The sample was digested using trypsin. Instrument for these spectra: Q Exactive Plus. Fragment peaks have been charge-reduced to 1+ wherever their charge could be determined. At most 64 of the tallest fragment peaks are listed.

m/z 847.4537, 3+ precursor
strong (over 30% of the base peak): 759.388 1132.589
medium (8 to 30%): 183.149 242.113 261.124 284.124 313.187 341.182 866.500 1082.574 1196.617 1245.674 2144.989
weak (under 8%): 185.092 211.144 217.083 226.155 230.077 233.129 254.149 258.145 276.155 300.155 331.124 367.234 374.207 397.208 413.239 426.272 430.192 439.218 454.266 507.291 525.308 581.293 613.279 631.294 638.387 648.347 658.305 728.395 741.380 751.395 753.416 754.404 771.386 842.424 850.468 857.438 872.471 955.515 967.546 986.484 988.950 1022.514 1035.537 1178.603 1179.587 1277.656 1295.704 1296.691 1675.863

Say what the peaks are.
276.155 (y2), 759.388 (y6), 872.471 (y7), 1035.537 (y8), 1132.589 (y9), 1245.674 (y10), 185.092 (b2), 242.113 (b3), 341.182 (b4), 454.266 (b5), 525.308 (b6), 638.387 (b7), 753.416 (b8), 866.500 (b9), 967.546 (b10), 1082.574 (b11), 1196.617 (b12), 258.145 (y2-H2O), 741.380 (y6-H2O), 507.291 (b6-H2O), 1178.603 (b12-H2O), 1179.587 (b12-NH3), 313.187 (a4), 426.272 (a5), 183.149 (int. IP-CO), 211.144 (int. IP), 217.083 (int. TD), 226.155 (int. PK), 230.077 (int. DN), 233.129 (int. PY-CO), 254.149 (int. PGV), 261.124 (int. PY), 300.155 (int. ALD), 331.124 (int. TDN), 367.234 (int. PGVI), 374.207 (int. IPY), 413.239 (int. IALD), 430.192 (int. TDNV), 613.279 (int. PKEEE), 728.395 (int. PYIPKE)

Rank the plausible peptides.
1) SPGVIALDITDNVIPYIPKEEEK - 95%

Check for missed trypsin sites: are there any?
missed=1; after K19.

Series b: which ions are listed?
b2, b3, b4, b5, b6, b7, b8, b9, b10, b11 and b12.

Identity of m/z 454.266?
m/z 454.266 is identified as b5, representing the first 5 residues (SPGVI), charge 1+.

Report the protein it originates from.
aspartate-semialdehyde dehydrogenase (asd, A0A060HJF8), residues 190 to 212.